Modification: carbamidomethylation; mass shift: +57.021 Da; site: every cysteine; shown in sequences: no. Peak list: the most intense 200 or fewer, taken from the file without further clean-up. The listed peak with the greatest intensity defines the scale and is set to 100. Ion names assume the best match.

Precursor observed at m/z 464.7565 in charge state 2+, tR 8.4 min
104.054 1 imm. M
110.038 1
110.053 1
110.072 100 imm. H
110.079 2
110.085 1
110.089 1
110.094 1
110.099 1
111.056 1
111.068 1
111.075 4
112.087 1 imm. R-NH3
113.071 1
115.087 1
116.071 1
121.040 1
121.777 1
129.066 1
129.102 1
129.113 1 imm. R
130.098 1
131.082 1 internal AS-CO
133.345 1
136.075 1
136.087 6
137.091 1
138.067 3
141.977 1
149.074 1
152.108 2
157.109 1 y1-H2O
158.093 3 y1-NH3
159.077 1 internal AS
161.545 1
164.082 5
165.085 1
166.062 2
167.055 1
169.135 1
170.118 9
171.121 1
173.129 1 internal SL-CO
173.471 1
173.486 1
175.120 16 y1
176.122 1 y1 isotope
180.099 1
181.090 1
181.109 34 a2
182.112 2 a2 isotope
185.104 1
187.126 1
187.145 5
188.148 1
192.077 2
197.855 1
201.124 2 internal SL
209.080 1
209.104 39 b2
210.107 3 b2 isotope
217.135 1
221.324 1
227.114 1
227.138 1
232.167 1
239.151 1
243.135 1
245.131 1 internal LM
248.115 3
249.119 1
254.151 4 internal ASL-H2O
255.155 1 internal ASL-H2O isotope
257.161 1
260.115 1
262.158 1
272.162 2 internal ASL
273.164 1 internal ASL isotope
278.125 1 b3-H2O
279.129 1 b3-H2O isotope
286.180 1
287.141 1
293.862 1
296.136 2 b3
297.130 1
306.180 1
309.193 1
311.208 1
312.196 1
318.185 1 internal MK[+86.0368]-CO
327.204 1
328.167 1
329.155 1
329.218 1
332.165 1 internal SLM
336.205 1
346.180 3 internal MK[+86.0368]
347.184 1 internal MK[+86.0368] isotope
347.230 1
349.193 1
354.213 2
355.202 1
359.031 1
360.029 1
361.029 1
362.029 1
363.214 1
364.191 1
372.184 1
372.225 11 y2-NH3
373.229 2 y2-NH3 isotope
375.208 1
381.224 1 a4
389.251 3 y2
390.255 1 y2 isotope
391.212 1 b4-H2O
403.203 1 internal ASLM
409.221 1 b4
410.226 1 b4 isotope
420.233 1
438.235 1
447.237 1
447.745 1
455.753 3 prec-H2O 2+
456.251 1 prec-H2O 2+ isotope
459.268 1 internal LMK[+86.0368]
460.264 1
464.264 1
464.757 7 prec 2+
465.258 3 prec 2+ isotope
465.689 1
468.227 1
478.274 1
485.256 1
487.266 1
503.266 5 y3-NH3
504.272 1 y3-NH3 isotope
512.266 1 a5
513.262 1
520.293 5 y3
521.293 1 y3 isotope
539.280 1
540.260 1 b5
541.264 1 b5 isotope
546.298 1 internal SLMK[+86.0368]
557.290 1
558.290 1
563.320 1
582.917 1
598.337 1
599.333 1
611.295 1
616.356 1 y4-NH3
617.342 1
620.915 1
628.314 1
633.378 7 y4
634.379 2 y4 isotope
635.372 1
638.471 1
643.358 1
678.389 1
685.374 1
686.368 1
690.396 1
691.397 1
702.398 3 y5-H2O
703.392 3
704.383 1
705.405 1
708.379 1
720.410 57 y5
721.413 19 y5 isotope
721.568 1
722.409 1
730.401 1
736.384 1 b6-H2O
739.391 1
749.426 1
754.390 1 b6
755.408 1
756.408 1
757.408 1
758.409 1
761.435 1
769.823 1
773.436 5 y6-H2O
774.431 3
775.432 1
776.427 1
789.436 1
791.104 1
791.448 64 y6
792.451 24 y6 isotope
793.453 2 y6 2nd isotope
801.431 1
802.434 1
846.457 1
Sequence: HASLMK[+86.0368]R (0.90)
Mods: hydroxyisobutyrylation on K6
Molecular formula: C39H69N13O11S
Theoretical neutral mass: 927.4960 Da
Share of listed intensity explained: 82%
Bond coverage: 6 of 6
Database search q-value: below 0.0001
Species: Mus musculus
Measured neutral mass: 927.498 Da
Stretches of unproven order: none

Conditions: Sample source (organism): Mus musculus. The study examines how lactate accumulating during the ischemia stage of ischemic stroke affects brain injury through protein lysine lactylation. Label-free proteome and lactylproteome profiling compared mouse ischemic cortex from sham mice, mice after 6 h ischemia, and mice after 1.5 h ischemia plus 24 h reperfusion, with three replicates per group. Digestion protease: trypsin. The instrument in this experiment was Q Exactive Plus; ions were fragmented by HCD.